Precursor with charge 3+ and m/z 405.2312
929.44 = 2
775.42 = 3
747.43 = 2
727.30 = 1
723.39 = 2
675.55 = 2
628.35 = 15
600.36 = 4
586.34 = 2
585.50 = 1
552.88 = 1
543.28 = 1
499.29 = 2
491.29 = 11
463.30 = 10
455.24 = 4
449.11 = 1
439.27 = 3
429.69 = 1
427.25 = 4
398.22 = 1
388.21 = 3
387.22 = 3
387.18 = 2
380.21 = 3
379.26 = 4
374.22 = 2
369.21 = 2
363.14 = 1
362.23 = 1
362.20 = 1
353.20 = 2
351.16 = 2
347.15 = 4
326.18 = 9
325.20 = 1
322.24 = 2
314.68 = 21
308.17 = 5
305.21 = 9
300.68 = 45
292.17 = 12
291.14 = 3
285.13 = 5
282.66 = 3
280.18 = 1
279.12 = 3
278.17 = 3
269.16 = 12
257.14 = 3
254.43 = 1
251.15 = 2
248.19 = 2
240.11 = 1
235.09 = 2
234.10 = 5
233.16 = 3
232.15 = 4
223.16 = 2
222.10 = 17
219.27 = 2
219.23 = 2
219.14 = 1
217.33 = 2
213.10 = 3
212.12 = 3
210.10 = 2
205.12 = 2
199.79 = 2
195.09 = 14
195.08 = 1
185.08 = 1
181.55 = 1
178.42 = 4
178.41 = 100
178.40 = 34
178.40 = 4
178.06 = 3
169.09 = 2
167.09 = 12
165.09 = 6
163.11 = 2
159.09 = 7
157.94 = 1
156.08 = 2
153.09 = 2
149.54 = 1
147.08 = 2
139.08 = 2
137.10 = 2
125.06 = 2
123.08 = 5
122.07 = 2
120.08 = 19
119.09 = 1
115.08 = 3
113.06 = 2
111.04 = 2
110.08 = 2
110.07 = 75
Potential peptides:
1. [+304.2071]-WHFIGHL - 0.95
Modifications: a TMTpro tag on the N-terminus
Theoretical neutral mass: 1212.6729 Da
Explained intensity: 36%
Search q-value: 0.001
Protein match: Pyridoxal phosphate homeostasis protein (PLPBP, O94903)
Precursor neutral mass: 1212.672 Da
Cleavage: one end was not made by the enzyme
Order not shown by the fragments: H6-L7
Annotation: 110.07 [H immonium], 120.08 [F immonium], 159.09 [W immonium], 251.15 [y_2-H2O], 269.16 [y_2], 305.21 [tag ion], 308.17 [y_3-H2O], 314.68 [b_2²⁺], 326.18 [y_3], 362.20 [y_6²⁺], 388.21 [b_3²⁺], 398.22 [int HFI], 439.27 [y_4], 455.24 [int HFIG], 463.30 [a_1], 491.29 [b_1], 586.34 [y_5], 600.36 [a_2], 628.35 [b_2], 723.39 [y_6], 747.43 [a_3], 775.42 [b_3]

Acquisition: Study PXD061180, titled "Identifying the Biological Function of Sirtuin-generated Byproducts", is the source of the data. In terms of species, the sample is from Homo sapiens. Proteins were subjected to digestion with trypsin. Data were collected with HCD fragmentation on Orbitrap Fusion Lumos.